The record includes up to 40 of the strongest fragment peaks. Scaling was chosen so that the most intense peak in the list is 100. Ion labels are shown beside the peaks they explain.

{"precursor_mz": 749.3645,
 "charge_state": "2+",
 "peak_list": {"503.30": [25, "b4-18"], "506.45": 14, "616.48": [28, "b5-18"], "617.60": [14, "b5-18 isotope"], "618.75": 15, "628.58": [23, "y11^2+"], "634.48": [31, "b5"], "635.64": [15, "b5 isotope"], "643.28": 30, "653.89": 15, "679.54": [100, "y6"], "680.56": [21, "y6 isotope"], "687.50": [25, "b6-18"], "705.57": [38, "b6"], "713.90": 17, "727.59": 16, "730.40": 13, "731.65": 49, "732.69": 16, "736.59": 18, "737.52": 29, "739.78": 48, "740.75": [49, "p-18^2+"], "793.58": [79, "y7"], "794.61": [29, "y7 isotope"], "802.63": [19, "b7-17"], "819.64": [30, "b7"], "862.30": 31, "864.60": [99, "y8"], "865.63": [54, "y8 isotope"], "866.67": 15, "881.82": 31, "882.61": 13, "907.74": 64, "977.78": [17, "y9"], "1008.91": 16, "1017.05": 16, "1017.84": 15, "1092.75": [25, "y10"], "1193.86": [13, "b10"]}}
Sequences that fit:
* ELYDIANPNYTGK [99%]
Modifications: none; Calculated monoisotopic mass: 1496.7147 Da; Mass error: -0.2 ppm; Share of listed intensity explained: 60%; Backbone bonds with an ion: 7 of 12; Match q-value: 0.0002; Precursor neutral mass: 1496.714 Da; Order not shown by the fragments: E1-L2, P8-Y10, T11-K13

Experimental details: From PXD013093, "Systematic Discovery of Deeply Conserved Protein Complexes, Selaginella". The specimen is from Selaginella moellendorffii. Conditions of this sample: run type: fraction series; material: green tissue; extract: native protein extract, size exclusion chromatography; fraction: SEC fraction 23. Proteins were cut into peptides with trypsin. MS/MS acquired on Orbitrap Fusion Lumos. Fragments were measured at unit resolution, so match them within 0.5 m/z.